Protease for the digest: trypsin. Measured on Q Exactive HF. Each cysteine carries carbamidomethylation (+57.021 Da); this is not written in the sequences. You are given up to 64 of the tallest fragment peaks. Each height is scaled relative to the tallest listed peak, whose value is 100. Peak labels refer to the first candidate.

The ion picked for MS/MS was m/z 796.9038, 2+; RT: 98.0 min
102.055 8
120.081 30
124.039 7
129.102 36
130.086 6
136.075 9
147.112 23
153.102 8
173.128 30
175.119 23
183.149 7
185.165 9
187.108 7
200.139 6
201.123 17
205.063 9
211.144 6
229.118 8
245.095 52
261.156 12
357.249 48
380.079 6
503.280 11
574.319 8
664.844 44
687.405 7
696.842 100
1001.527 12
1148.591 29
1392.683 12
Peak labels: immonium E = 102.055, immonium F = 120.081, y1-H2O = 129.102, y1-NH3 = 130.086, y1 = 147.112, a2 = 173.128, b2 = 201.123, int PM[+15.9949] = 245.095, y2 = 261.156, y4 = 503.280, y5 = 574.319, y12-CH4SO(2+) = 664.844, y6 = 687.405, y12(2+) = 696.842, y9 = 1001.527, y10 = 1148.591, y12 = 1392.683
Call: TVPM[+15.9949]FNEALAELNK (99%)
Modified residues: oxidation on M4 | Matched intensity: 74% | Bond coverage: 8 of 13 | Precursor neutral mass: 1591.793 Da | Stretches of unproven order: T1-V2, P3-M4, N6-A8, E11-L12